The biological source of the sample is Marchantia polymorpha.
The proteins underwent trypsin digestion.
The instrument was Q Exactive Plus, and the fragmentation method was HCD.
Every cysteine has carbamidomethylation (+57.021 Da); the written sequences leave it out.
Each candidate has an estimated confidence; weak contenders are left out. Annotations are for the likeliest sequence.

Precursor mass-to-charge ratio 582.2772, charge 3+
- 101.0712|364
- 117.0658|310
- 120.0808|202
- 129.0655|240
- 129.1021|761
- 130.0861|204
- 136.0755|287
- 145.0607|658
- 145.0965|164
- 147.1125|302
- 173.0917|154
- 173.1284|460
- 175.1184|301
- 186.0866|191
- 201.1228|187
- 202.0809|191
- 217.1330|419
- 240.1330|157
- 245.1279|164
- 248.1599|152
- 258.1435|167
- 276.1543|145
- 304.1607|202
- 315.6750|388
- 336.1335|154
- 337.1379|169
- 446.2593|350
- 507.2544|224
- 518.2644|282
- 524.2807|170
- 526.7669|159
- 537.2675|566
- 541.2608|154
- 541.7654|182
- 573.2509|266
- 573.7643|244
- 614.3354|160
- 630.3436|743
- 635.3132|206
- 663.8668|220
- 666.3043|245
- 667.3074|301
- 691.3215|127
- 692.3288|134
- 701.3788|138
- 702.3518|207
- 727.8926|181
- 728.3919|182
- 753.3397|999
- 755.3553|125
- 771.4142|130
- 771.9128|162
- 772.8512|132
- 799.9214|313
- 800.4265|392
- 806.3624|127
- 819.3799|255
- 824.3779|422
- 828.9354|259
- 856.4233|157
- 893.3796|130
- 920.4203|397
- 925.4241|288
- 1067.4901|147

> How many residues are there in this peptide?
16 residues long.

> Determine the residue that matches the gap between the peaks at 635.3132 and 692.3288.
With a residue mass of 57.0215, glycine (G) matches the gap of 57.0156.

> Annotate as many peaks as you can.
147.1125 is y1+, 276.1543 is y2+, 537.2675 is y5+, 666.3043 is y6+, 753.3397 is y7+, 824.3779 is y8+, 925.4241 is y9+, 507.2544 is b4+, 635.3132 is b5+, 692.3288 is b6+, 129.1021 is y1-H2O+, 130.0861 is y1-NH3+, 258.1435 is y2-H2O+, 806.3624 is y8-H2O+, 240.1330 is b2-NH3+, 120.0808 is b2-H2O++, 245.1279 is b4-H2O++, 101.0712 is imm. Q, 136.0755 is imm. Y

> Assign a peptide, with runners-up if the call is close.
KQSYQGQTASEGGFEK
Reliability: 99%

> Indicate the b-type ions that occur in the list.
b4, b5 and b6.